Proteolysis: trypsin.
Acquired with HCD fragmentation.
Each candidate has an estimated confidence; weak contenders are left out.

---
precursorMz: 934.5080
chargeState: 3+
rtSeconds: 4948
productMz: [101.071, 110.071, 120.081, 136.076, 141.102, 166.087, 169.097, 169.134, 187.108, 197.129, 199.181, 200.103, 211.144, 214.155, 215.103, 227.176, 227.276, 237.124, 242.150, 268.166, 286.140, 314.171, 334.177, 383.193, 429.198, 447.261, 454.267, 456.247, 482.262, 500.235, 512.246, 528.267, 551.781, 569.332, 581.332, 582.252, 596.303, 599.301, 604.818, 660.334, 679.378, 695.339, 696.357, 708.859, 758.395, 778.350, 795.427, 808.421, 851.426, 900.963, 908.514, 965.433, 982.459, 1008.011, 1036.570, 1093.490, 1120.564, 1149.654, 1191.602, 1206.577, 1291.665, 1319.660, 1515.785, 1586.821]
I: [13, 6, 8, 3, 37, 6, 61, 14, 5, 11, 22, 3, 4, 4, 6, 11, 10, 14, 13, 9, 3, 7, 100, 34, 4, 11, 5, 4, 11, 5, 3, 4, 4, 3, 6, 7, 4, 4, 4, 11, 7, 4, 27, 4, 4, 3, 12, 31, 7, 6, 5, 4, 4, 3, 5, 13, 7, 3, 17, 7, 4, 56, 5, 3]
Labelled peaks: 166.087 = y1 +F | 237.124 = y2 +A | 334.177 = y3 +P | 447.261 = y4 +L | 227.176 = b2 +II | 679.378 = b6 | 808.421 = b7 +E | 1120.564 = b10 +PSQ | 1191.602 = b11 +A | 596.303 = b11 2+ | 1319.660 = b12 +Q | 660.334 = b12 2+ | 708.859 = b13 2+ +P | 1515.785 = b14 +V | 758.395 = b14 2+ | 1586.821 = b15 +A | 851.426 = b16 2+ +D | 900.963 = b17 2+ +V | 1008.011 = b19 2+ +VD | 551.781 = b10-H2O 2+ | 199.181 = a2 | 1291.665 = a12 | 141.102 = int(PA-CO) | 169.097 = int(PA) | 169.134 = int(PV-CO) | 187.108 = int(DV-CO) | 197.129 = int(PV) | 200.103 = int(QA) | 211.144 = int(LP) | 214.155 = int(IQ-CO) | 215.103 = int(DV) | 242.150 = int(IQ) | 268.166 = int(PVA) | 286.140 = int(VAD) | 314.171 = int(DVV) | 383.193 = int(PVAD) | 429.198 = int(DVVD) | 456.247 = int(DVIQ) | 482.262 = int(PVADV) | 512.246 = int(PSQAQ) | 581.332 = int(PVADVV) | 101.071 = Q immonium | 110.071 = H immonium | 120.081 = F immonium
Call: IITDVHEPSQAQPVADVVDVIQLPAF, high
Mods: none
Formula: C127H201N31O40
Mass error: +13.4 ppm
Order not shown by the fragments: T3-H6, P8-Q10, V18-D19, V20-Q22